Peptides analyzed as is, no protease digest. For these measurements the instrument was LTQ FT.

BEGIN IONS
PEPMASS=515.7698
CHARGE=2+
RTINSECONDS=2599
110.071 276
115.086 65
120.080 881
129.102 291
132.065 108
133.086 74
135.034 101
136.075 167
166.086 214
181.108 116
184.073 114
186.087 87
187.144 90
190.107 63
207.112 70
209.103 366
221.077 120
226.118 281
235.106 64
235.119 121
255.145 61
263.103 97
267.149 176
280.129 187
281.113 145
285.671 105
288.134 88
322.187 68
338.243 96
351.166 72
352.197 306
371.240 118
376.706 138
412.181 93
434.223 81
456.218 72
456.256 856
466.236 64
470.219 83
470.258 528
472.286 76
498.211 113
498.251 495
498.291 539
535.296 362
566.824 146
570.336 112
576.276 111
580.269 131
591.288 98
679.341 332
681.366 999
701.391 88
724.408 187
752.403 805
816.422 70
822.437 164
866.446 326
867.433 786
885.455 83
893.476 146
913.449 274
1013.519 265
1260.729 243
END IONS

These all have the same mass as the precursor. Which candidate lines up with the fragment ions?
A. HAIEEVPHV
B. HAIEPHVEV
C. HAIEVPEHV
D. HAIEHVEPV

A.

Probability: 0.99
Fragment annotation:
110.07  immonium H
181.11  a2
209.10  b2
226.12  b4²⁺
255.15  y2
322.19  b3
352.20  y3
580.27  b5
679.34  b6
822.44  y7
885.46  a8
893.48  y8
913.45  b8